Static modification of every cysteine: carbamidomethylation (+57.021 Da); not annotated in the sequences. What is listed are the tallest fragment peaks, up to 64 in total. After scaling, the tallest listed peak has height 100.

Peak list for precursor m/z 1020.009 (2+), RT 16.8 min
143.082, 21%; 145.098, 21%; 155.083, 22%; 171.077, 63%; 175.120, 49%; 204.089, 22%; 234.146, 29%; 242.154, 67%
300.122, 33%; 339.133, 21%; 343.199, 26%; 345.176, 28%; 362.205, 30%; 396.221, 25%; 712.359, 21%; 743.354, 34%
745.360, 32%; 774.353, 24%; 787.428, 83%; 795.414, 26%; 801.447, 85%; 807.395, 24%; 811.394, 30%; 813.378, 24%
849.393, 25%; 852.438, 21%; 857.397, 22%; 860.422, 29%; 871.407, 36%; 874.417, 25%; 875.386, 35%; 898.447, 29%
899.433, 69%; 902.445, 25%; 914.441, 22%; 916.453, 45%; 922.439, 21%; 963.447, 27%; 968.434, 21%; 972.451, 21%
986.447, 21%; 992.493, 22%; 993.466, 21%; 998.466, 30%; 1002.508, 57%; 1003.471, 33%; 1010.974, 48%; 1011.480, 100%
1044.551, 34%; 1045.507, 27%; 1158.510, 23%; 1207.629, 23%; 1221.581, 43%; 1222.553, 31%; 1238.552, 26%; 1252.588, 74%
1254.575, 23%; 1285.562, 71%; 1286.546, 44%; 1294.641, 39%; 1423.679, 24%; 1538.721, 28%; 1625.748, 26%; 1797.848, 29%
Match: LQTASDESYK[+14.0157]DPTNIQSK
Conf.: low, 60%
Lower-ranked matches: none
Marked peaks:
ion	m/z
y2	234.146
y3	362.205
y7	787.428
y8	902.445
y9	1044.551
y10	1207.629
y11	1294.641
y12	1423.679
y12++	712.359
y13	1538.721
y14	1625.748
y14++	813.378
y16	1797.848
y16++	899.433
y17++	963.447
b2	242.154
b3	343.199
b11	1252.588
y3-NH3	345.176
b4-H2O	396.221
b14-NH3++	774.353
p-NH3++	1011.480

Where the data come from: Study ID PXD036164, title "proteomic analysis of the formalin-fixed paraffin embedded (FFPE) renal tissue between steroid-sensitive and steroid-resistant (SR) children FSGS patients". Derived from Homo sapiens. The sample: material: kidney biopsy, formalin-fixed paraffin-embedded; clinical group: focal segmental glomerulosclerosis (children). The sample was digested using trypsin. These are HCD spectra acquired on Q Exactive HF.